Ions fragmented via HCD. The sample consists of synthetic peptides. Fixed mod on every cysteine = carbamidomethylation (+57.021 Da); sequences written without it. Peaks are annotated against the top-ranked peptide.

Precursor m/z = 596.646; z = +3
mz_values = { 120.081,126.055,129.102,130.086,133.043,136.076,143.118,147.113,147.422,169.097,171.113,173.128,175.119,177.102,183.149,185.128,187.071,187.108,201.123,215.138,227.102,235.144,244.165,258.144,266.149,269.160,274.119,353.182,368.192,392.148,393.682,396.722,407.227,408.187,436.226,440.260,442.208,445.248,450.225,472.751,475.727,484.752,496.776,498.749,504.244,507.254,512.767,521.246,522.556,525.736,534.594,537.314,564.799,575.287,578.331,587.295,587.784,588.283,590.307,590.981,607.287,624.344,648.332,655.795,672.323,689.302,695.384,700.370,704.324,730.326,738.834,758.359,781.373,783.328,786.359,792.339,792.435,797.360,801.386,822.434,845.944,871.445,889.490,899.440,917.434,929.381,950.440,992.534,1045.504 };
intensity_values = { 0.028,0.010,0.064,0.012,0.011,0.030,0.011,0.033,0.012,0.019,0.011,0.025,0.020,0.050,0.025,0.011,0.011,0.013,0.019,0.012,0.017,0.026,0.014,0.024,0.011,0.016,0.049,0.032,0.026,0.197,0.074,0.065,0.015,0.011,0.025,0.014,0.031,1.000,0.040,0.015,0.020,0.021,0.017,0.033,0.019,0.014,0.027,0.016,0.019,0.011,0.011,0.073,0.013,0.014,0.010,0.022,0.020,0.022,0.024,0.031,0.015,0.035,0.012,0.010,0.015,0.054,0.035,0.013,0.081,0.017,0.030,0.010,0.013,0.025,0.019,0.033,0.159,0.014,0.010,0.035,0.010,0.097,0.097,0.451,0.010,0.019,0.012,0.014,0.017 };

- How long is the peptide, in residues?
  The peptide has 17 residues.

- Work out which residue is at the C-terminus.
  R (arginine).

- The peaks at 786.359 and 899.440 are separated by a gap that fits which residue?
  The separation is 113.081, consistent with leucine or isoleucine (L/I) at residue mass 113.084.

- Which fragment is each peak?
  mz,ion
175.119,y1 +R
440.260,y4 +PPA
537.314,y5 +P
269.160,y5^2+
624.344,y6 +S
695.384,y7 +A
792.435,y8 +P
396.722,y8^2+
889.490,y9 +P
445.248,y9^2+
187.108,b2 +SV
689.302,b6
786.359,b7 +P
393.682,b7^2+
899.440,b8 +L
450.225,b8^2+
498.749,b9^2+ +P
169.097,b2-H2O
758.359,a7
871.445,a8
187.071,internal GE
227.102,internal EP
266.149,internal PPA
353.182,internal PPAS
133.043,imm(C(cam))

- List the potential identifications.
  1. SVRCGEPLPPASPPPAR: 99%

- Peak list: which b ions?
  b2, b6, b7, b8 and b9.

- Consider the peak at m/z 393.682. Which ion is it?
  Peak m/z 393.682 -> b7^2+: the first 7 residues (SVRCGEP), charge 2+.

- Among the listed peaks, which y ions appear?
  y1, y4, y5, y6, y7, y8 and y9.